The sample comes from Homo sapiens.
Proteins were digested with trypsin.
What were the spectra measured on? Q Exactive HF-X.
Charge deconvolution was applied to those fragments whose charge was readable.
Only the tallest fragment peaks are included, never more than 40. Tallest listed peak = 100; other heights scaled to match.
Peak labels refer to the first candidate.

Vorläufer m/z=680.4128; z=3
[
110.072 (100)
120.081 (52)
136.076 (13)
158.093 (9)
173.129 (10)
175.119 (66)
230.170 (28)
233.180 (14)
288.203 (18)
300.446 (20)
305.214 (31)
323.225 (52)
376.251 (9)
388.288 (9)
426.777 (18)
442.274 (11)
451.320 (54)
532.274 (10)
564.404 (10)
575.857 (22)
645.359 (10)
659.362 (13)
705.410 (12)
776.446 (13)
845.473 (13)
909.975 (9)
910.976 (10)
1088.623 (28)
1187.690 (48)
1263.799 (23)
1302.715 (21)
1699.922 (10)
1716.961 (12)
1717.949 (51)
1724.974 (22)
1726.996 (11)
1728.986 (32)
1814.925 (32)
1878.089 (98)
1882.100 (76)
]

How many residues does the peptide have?
Residues: 12.

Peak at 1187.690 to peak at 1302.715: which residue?
The residue matching the gap of 115.025 is aspartate (D), residue mass 115.027.

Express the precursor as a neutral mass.
2038.217 Da. Working: subtract the proton mass 1.00728 from the m/z, then multiply by 3.

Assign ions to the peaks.
y1 = 175.119; y2 = 288.203; y6 = 776.446; y9 = 1088.623; y10 = 1187.690; y11 = 1302.715; b2++ = 426.777; b5++ = 575.857; b6 = 1263.799; y1-NH3 = 158.093; imm F = 120.081; intact tag = 305.214

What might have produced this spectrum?
(tmtpro)-K(tmtpro)DVAQIFNNILR 0.99

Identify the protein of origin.
Calcium-binding protein 39 (CAB39, Q9Y376), residues 96 to 107.

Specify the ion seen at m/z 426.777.
m/z 426.777 is due to b2++, that is, the first 2 residues (KD), charge 2+.